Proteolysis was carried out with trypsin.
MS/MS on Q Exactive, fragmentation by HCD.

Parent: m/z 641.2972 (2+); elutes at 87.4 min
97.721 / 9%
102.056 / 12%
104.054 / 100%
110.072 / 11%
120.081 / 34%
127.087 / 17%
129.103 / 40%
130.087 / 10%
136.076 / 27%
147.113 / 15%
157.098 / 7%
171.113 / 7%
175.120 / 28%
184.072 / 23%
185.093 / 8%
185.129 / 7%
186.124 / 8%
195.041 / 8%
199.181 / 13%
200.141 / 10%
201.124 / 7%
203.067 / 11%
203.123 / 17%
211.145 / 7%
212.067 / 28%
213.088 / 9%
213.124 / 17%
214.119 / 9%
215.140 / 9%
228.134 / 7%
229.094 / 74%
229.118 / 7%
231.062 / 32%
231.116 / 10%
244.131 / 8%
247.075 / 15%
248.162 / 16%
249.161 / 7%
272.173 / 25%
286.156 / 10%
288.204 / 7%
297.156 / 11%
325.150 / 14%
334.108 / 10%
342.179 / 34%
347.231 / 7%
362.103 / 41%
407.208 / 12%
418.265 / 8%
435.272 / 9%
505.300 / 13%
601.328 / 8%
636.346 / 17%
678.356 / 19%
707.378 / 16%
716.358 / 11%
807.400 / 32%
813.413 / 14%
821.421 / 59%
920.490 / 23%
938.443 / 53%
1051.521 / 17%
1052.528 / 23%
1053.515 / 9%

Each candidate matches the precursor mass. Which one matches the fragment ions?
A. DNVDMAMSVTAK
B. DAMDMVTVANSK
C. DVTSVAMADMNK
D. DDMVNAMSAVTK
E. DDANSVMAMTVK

D. The b and y ions that match come to 6 for A, 1 for B, 1 for C, 11 for D and 4 for E.

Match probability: 99%
Peak assignments: {"immonium M": 104.054, "y1-H2O": 129.103, "y1-NH3": 130.087, "y1": 147.113, "a2": 203.067, "b2": 231.062, "y2": 248.162, "a3": 334.108, "y3": 347.231, "b3": 362.103, "y4": 418.265, "y5": 505.300, "y6": 636.346, "y7": 707.378, "y8": 821.421, "y9": 920.490}